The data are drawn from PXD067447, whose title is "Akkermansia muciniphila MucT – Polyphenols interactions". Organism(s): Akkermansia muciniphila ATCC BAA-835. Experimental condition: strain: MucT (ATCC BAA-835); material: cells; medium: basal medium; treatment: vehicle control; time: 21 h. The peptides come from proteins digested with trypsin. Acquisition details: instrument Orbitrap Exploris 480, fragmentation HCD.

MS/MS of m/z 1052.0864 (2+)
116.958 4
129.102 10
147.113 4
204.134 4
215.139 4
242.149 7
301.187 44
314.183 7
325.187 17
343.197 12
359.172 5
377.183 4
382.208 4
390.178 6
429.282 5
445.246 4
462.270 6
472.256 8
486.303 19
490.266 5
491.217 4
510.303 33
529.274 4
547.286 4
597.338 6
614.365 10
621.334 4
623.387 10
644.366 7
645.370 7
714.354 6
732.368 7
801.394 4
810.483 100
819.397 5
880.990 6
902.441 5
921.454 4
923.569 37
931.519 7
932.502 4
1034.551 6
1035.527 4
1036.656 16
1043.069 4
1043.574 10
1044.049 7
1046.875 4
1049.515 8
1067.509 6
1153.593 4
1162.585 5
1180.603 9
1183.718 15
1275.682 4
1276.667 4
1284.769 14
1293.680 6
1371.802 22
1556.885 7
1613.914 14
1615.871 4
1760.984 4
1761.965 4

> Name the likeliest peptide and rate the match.
AGITFGGQSTFILPVQGKPGK
Reliability: almost certain, 99%

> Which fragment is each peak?
- 810.483: y8
- 301.187: y3
- 923.569: y9
- 510.303: int(PVQGK)
- 1371.802: y13
- 486.303: y5
- 325.187: b4-H2O
- 1036.656: y10
- 1183.718: y11
- 1613.914: y16
- 1284.769: y12
- 343.197: b4
- 614.365: y6
- 1043.574: precursor-NH3^2
- 129.102: y1-H2O
- 1180.603: b12
- 1049.515: b11-H2O
- 472.256: b5-H2O
- 314.183: int(QGK)
- 732.368: b8
- 1556.885: y15
- 931.519: y18^2
- 242.149: b3
- 1293.680: b13
- 1067.509: b11
- 880.990: y17^2
- 597.338: y6-NH3
- 714.354: b8-H2O
- 462.270: a5
- 390.178: int(FGGQ)
- 1162.585: b12-H2O
- 902.441: b10-H2O
- 819.397: b9
- 429.282: y4
- 490.266: b5
- 529.274: b6-H2O
- 1275.682: b13-H2O
- 1043.069: precursor-H2O^2
- 801.394: b9-H2O
- 1760.984: y17
- 382.208: int(PVQG)
- 547.286: b6
- 204.134: y2
- 147.113: y1
- 215.139: int(IT)
- 1276.667: b13-NH3

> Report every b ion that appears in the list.
b3, b4, b5, b6, b8, b9, b11, b12 and b13.

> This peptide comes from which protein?
Beta-glucanase (Amuc_0697, B2UPZ9), residues 318 to 338 (not unique: other genes encoding it, 1).

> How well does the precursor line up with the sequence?
m/z (calc) = 1052.0835; error = +2.8 ppm.

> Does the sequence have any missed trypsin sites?
Count: 0.